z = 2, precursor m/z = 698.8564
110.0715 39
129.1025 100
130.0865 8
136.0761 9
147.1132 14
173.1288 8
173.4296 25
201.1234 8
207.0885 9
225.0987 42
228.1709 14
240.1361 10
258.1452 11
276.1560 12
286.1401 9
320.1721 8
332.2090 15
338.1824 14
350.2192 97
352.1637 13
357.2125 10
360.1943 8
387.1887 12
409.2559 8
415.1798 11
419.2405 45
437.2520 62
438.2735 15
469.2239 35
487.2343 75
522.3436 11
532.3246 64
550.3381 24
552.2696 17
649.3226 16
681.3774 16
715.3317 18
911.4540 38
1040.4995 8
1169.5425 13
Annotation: y1-H2O 129.10, y1-NH3 130.09, immonium Y 136.08, y1 147.11, b2 228.17, y2-H2O 258.15, y2 276.16, b3 357.21, int. PVY 360.19, y3-H2O 387.19, b4-NH3 469.22, y4 552.27, y10++ 649.32, y5 715.33, y7 911.45, y8 1040.50, y9 1169.54
Best hit: VKEEPVYFEEK
How sure: confident, 99%
Could also be: none found
Modified residues: none | Calculated mass: 1395.6922 Da | Error: +4.3 ppm | Share of listed intensity explained: 35% | Cleavages seen: 8 of 10 | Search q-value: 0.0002 | Order not fixed by the main ion series: P5-V6, F8-E9

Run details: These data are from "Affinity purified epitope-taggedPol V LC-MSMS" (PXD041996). The material is from Arabidopsis thaliana. Recorded for this sample: strain: T87 cell line; material: cultured cells; genotype: stably expressing 3xFLAG-10xHis-NRPE1 and GFP; extract: anti-FLAG affinity purified Pol V complex; medium: JPL3 medium. The protease used was trypsin. Instrument: Q Exactive, HCD.